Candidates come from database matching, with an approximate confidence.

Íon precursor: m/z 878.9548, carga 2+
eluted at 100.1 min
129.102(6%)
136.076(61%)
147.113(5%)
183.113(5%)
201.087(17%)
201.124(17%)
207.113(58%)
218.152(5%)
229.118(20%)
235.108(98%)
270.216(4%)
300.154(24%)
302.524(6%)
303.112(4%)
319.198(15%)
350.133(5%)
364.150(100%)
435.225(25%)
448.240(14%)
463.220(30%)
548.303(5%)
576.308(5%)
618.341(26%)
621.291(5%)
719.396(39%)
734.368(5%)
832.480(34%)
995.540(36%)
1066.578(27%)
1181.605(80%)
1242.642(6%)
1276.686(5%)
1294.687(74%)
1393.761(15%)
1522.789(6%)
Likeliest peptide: YAEVIDAYLTGLETAK
Conf.: very strong, 99%
Calculated monoisotopic mass: 1755.8931 Da; Error: +1.1 ppm; Explained intensity: 95%; Order taken from the database: Y1-A2, G11-L12
Labelled peaks: {"b3": 364.150, "b2": 235.108, "y11": 1181.605, "y12": 1294.687, "immonium Y": 136.076, "a2": 207.113, "y7": 719.396, "y9": 995.540, "y8": 832.480, "b4": 463.220, "y10": 1066.578, "y6": 618.341, "a4": 435.225, "internal-AEV": 300.154, "internal-EV": 229.118, "internal-AE": 201.087, "y2-NH3": 201.124, "y13": 1393.761, "y3": 319.198, "y4": 448.240, "y1-H2O": 129.102, "y14": 1522.789, "internal-DAY": 350.133, "y1": 147.113, "y12-H2O": 1276.686, "y2": 218.152, "b5": 576.308}

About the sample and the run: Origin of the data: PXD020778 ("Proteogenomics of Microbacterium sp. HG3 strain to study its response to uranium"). Organism(s): Microbacterium sp. Enzyme used for proteolysis: trypsin. Recorded on Q Exactive HF.